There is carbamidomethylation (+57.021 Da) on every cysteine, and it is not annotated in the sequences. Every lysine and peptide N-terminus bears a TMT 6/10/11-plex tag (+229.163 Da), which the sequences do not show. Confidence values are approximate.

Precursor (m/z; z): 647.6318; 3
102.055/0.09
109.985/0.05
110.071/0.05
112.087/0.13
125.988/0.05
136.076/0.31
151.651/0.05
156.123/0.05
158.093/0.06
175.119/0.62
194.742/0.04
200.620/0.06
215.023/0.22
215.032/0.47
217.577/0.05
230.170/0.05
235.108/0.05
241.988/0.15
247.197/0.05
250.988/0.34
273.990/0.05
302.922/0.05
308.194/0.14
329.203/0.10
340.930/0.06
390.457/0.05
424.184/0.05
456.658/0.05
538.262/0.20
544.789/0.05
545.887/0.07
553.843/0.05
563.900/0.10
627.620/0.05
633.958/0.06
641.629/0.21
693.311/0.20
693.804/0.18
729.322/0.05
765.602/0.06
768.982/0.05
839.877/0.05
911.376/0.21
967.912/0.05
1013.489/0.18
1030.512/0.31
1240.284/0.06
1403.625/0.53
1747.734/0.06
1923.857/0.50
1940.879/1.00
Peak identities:
- p, 1940.88
- y1, 175.12
- b9, 1403.63
- Imm-Y, 136.08
- b6, 1030.51
- p-H2O(3+), 641.63
- y7, 911.38
- y4, 538.26
- b9-H2O(2+), 693.31
- b9-NH3(2+), 693.80
- b6-NH3, 1013.49
- Imm-R-NH3, 112.09
- b3(2+), 329.20
- Imm-E, 102.06
- y1-NH3, 158.09
- b10-NH3(2+), 729.32
- tag ion, 230.17
- int(AY), 235.11
Sequences that fit: {"RDREEDEEDAYER": "probable"}
Chemical formula: C75[13C]4H122N23[15N]O33
Calculated mass: 1939.8711 Da
Explained intensity: 58%
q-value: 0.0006
From protein: RNA-binding protein 25 (RBM25, P49756)
Measured neutral mass: 1939.874 Da

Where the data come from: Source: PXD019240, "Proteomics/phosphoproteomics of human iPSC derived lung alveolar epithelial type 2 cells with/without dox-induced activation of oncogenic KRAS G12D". Taxonomy: Homo sapiens. Experimental condition: strain: iPSC line with NKX2-1 GFP and SFTPC tdTomato reporters; material: iPSC-derived alveolar epithelial type 2 cells; genotype: doxycycline-inducible KRAS G12D in AAVS1; extract: whole proteome; tmt mix: doxycycline vs vehicle. The proteins were cleaved with trypsin. Which instrument? Q Exactive HF-X. The software merged each recognised isotope cluster into one peak at charge 1.